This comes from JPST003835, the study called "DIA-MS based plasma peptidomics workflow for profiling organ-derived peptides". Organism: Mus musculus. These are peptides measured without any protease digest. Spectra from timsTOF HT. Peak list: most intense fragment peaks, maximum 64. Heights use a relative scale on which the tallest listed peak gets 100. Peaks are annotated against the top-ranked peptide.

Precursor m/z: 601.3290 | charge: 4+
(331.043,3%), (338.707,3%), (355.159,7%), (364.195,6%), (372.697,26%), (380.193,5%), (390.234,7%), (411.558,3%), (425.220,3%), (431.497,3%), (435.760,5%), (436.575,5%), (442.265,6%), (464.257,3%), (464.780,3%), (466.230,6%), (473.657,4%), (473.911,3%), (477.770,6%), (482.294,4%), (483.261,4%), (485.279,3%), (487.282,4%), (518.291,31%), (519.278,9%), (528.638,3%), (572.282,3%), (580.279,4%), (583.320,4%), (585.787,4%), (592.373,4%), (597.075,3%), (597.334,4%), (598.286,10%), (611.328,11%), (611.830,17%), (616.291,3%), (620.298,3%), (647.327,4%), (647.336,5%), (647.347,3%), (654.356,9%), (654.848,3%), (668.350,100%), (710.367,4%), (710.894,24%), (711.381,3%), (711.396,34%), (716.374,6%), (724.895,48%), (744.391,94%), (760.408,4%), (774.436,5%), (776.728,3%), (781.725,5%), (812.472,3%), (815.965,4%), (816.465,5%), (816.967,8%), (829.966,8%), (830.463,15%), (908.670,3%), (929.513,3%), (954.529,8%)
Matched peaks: 390.234 [y_3 +KDK] | 519.278 [y_4 +E] | 647.336 [y_5 +Q] | 744.391 [y_6 +P] | 372.697 [y_6++] | 954.529 [y_8 +PL] | 477.770 [y_8++] | 518.291 [b_9++] | 611.328 [b_10++ +W] | 668.350 [b_11++ +N] | 724.895 [b_12++ +L] | 829.966 [b_14++ +PL] | 716.374 [b_12-NH3++] | 597.075 [parent-NH3++++] | 355.159 [int(PQE)] | 598.286 [int(PQEKD)] | 830.463 [b_14++ isotope]
Proposed peptide: ALRQRPPTDWNLPLPQEKDK
Match probability: 90%
PTMs: none | Molecular formula: C107H172N32O31 | Theoretical neutral mass: 2401.2866 Da | Intensity explained: 61% | Protein match: Synaptic plasticity regulator PANTS (Q3U595) | Protein's organism: Mus musculus | Residues the ladder does not order: A1-D9, P13-L14, K18-K20